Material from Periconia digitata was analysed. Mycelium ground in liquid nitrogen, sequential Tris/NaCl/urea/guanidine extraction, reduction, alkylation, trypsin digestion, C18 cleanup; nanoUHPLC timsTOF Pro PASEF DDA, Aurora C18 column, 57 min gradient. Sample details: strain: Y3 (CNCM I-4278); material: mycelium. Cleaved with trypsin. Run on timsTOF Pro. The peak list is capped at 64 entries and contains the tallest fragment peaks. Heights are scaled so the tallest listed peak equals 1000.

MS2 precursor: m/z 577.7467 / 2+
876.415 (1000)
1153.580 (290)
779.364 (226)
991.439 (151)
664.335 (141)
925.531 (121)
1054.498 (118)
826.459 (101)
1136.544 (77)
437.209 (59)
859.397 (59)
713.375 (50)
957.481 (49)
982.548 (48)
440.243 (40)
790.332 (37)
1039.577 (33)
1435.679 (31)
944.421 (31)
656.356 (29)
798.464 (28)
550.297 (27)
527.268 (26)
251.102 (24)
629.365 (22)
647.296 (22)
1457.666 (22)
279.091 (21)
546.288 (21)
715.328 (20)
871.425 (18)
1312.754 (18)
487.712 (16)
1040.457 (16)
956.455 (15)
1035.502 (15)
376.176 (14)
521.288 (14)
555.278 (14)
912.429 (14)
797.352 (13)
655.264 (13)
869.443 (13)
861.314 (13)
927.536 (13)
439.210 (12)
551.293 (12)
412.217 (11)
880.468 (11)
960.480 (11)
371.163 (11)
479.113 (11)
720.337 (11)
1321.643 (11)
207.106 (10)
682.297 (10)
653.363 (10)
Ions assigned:
ion	m/z
y3	437.209
y4	550.297
y5	664.335
y6	779.364
y7	876.415
y8	991.439
b2	279.091
y7-NH3	859.397
y8-NH3++	487.712
a2	251.102
Proposed peptide: YDPDNLFDR
Confidence: 0.90
Modified residues: none
Calculated monoisotopic mass: 1153.5040 Da
Bonds covered: 6 of 8
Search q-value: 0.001
Protein match: FAD-binding PCMH-type domain-containing protein (PDIGIT_LOCUS10063, A0A9W4UL03)
Location: 457-465
Protein's organism: Periconia digitata
Neutral mass: 1153.479 Da
Stretches of unproven order: F7-R9